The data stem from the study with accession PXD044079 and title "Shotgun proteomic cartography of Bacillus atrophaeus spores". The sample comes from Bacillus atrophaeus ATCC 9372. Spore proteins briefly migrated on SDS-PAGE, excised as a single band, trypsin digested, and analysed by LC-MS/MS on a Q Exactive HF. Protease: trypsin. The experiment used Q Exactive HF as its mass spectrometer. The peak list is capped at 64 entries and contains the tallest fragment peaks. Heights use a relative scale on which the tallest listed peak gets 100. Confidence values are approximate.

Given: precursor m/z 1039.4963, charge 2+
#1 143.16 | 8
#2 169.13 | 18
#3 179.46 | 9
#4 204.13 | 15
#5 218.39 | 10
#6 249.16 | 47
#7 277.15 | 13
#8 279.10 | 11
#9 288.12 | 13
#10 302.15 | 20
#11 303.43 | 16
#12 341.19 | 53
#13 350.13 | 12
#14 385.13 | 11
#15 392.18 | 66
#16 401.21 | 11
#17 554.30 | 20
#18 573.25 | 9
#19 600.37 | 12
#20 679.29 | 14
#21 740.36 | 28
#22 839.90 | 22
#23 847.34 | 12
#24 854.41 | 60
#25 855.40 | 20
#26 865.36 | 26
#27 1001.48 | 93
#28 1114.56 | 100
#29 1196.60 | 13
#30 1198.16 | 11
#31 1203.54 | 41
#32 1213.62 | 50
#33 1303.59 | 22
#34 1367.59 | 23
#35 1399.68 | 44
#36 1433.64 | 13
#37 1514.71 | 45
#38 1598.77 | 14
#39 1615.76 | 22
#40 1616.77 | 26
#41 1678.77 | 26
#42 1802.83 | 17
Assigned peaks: [(204.13, "y2"), (249.16, "a2"), (277.15, "b2"), (279.10, "int. YD"), (288.12, "int. DAT"), (341.19, "y3"), (350.13, "int. YDA"), (392.18, "b3"), (554.30, "y5"), (679.29, "b6"), (740.36, "y7"), (847.34, "b8-H2O"), (854.41, "y8"), (865.36, "b8"), (1001.48, "y9"), (1114.56, "y10"), (1196.60, "y11-NH3"), (1213.62, "y11"), (1399.68, "y13"), (1514.71, "y14"), (1598.77, "y15-NH3"), (1615.76, "y15"), (1616.77, "y15 isotope")]
Top hit: LYDATDGEVLFNGENVHGK (99%)
Modified residues: none | Monoisotopic mass: 2076.9752 Da | Matched intensity: 71% | Backbone bonds with an ion: 13 of 18 | Protein: Oligopeptide ABC transporter ATP-binding protein (BATR1942_03370, A0ABN3Z9S8) | Residues: 58-76 | Precursor neutral mass: 2076.978 Da